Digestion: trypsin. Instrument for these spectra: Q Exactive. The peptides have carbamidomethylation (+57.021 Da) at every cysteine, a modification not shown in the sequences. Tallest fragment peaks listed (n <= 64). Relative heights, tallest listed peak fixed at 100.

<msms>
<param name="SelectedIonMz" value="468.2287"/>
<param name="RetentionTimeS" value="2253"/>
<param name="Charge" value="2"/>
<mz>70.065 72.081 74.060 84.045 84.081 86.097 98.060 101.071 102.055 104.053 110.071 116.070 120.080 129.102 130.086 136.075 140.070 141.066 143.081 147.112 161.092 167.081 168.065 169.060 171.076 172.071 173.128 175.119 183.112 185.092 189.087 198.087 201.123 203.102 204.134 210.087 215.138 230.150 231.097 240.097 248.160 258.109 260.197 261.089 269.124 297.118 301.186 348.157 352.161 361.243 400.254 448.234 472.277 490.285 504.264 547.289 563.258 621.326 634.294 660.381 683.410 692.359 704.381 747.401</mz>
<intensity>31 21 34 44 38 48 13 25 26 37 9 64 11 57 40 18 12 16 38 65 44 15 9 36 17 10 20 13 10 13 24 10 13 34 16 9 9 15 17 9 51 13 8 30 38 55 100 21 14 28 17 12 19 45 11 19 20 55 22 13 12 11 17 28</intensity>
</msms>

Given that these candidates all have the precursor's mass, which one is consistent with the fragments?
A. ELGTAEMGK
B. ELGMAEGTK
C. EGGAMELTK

C, EGGAMELTK. b and y ions with a match: 2 for A, 2 for B and 6 for C.

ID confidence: 0.99
Labelled peaks: 74.060 imm T | 84.045 imm E-H2O | 84.081 imm K-NH3 | 86.097 imm L/I | 102.055 a1 | 104.053 imm M | 129.102 y1-H2O | 130.086 y1-NH3 | 147.112 y1 | 169.060 b2-H2O | 230.150 y2-H2O | 248.160 y2 | 297.118 b4-H2O | 361.243 y3 | 472.277 y4-H2O | 490.285 y4 | 621.326 y5 | 692.359 y6
Probably co-isolated: STSLM[Oxidation]VPGK (2+), giving 189.087 b2 | 204.134 y2 | 301.186 y3 | 400.254 y4 | 547.289 y5 | 747.401 y7